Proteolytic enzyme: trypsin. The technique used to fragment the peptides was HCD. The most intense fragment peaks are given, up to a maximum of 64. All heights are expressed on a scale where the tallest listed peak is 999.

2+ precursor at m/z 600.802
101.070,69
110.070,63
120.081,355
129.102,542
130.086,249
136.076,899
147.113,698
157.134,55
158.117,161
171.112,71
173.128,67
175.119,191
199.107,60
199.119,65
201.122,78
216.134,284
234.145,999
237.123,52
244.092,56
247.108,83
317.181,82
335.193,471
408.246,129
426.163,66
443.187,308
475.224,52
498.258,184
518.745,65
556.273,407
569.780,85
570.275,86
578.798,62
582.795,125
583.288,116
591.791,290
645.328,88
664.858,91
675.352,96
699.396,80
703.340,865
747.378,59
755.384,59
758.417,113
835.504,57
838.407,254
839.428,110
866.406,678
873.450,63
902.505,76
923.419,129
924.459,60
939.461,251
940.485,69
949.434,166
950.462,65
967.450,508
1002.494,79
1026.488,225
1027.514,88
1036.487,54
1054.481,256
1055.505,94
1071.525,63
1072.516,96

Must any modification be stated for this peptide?
Yes, specifically acetylation on the N-terminus.

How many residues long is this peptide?
9 residues in total.

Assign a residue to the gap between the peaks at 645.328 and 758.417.
It works out to 113.089, which fits leucine or isoleucine (L/I) (residue mass 113.084).

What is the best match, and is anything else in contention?
[Acetyl]-REDIFYTSK
Confidence: 0.90

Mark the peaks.
147.113,y1
234.145,y2
335.193,y3
498.258,y4
645.328,y5
758.417,y6
873.450,y7
1002.494,y8
199.119,b1
443.187,b3
556.273,b4
703.340,b5
866.406,b6
967.450,b7
1054.481,b8
129.102,y1-18
130.086,y1-17
216.134,y2-18
317.181,y3-18
426.163,b3-17
949.434,b7-18
475.224,b7-18^2
1036.487,b8-18
518.745,b8-18^2
838.407,a6
939.461,a7
1026.488,a8
591.791,precursor-18^2
120.081,immonium F
136.076,immonium Y

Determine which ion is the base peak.
The annotation at m/z 234.145 is y2, which stands for the last 2 residues (SK), charge 1+.

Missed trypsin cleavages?
Number missed: 1, directly after R1.

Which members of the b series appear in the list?
b1, b3, b4, b5, b6, b7 and b8.